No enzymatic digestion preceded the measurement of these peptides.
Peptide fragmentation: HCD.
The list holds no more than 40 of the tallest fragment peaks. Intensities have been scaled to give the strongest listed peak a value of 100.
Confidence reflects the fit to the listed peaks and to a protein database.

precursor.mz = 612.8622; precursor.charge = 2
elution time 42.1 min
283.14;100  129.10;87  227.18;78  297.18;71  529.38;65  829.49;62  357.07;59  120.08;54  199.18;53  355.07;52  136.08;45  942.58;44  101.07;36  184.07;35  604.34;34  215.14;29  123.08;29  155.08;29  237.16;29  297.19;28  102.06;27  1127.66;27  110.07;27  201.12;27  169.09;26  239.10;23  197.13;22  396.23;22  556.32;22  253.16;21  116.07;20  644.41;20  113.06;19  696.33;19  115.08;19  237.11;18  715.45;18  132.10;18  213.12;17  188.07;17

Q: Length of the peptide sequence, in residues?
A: 11 residues long.

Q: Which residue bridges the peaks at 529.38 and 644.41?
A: The gap equals 115.03 and corresponds to aspartate (D), which has a residue mass of 115.03.

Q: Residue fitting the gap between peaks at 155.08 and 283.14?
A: The residue mass of glutamine (Q) is 128.06, which matches the gap of 128.06.

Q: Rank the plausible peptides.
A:
- PGQLNADLRKL, 0.99

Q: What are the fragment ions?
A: {"y1 +L": 132.10, "y4 +LRK": 529.38, "y5 +D": 644.41, "y6 +A": 715.45, "y7 +N": 829.49, "y8 +L": 942.58, "y10 +GQ": 1127.66, "b2 +PG": 155.08, "b3 +Q": 283.14, "b4 +L": 396.23, "b7 +NAD": 696.33, "prec-NH3²⁺": 604.34, "immonium Q": 101.07}

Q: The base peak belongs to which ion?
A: For m/z 283.14, the assignment is b3: the first 3 residues (PGQ), charge 1+.

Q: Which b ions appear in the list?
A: b2, b3, b4 and b7.

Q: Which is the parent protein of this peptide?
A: Tubulin beta-3 chain (Tubb3, Q9ERD7), residues 243 to 253 (not unique: other genes encoding it, 7).